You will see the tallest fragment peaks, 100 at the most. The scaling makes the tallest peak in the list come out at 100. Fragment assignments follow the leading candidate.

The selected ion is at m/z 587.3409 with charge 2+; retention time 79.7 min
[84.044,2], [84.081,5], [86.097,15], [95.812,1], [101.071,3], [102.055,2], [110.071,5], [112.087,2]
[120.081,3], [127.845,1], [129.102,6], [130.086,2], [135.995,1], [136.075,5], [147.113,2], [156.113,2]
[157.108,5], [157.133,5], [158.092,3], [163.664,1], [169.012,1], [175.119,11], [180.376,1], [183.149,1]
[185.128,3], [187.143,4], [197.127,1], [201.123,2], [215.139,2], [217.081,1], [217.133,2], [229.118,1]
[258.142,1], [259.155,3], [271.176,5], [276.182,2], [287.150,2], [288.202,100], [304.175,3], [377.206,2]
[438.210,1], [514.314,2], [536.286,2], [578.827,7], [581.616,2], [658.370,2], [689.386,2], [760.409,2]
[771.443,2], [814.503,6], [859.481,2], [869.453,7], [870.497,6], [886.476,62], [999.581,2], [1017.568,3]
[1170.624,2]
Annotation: 175.119 y1 +R; 288.202 y2 +L; 870.497 y8; 1017.568 y9 +F; 304.175 b2 +RF; 514.314 b4 +PI; 658.370 b6 +GS; 771.443 b7 +I; 886.476 b8 +D; 999.581 b9 +L; 157.108 y1-H2O; 158.092 y1-NH3; 271.176 y2-NH3; 287.150 b2-NH3; 869.453 b8-NH3; 276.182 a2; 578.827 p-NH3 2+; 201.123 int. SI; 229.118 int. ID; 258.142 int. IGS; 86.097 imm. L/I; 112.087 imm. R-NH3; 120.081 imm. F
Sequences that fit:
1. RFPIGSIDLR [99%]
Theoretical neutral mass: 1172.6666 Da; Cleavages seen: 7 of 9; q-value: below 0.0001; Source protein: lipoate--protein ligase (BATR1942_02735, A0ABM5LUJ0); Protein positions: 256-265; Species: Bacillus atrophaeus; Order not fixed by the main ion series: P3-I4, G5-S6

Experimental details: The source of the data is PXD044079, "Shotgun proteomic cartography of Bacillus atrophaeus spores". The sample was prepared from Bacillus atrophaeus ATCC 9372. Sample conditions: strain: ATCC 9372; material: spores; extract: SDS-PAGE single band, trypsin digest. Proteolysis was carried out with trypsin. Source instrument: Q Exactive HF.